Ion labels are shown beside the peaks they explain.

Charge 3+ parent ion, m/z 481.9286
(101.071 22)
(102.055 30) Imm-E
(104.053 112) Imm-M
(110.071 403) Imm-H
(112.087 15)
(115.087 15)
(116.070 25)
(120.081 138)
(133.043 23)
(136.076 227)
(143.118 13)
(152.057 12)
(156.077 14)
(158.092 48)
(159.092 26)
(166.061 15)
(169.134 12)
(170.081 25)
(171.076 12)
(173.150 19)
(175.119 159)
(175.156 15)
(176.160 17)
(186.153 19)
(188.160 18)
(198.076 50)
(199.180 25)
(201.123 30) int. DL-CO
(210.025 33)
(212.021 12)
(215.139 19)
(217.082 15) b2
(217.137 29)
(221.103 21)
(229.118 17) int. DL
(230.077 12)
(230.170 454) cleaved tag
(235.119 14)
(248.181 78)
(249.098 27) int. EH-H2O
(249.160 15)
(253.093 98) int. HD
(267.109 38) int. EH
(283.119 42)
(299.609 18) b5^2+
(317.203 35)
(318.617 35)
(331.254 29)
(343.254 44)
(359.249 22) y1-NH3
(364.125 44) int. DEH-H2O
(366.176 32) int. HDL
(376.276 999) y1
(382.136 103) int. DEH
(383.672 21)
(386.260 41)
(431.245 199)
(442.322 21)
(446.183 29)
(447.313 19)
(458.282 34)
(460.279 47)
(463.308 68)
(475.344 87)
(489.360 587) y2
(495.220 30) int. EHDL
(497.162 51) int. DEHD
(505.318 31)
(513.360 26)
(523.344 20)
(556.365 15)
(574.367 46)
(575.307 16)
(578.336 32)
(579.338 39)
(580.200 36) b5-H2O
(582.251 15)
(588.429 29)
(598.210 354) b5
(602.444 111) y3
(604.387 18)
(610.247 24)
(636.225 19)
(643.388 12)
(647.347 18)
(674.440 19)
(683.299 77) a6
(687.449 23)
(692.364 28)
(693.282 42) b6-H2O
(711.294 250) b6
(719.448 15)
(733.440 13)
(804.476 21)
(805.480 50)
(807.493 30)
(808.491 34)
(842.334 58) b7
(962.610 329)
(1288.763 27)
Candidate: TDEHDLMLLK[TMT6plex], secure, 99%
Formula: C60[13C]4H107N14[15N]O20S
Monoisotopic mass: 1442.7642 Da
Mass error: -0.2 ppm
Cleavages seen: 6 of 9
Species: Homo sapiens
Neutral mass: 1442.764 Da
Order not fixed by the main ion series: T1-D2, E3-D5

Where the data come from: The specimen is from Homo sapiens. Experimental condition: material: esophageal biopsy; multiplexed: Barrett's esophagus, paired adjacent normal and non-Barrett's control biopsies. Cleaved with trypsin. Acquisition instrument: Q Exactive HF-X. Note that fragments of known charge are reported as if singly charged.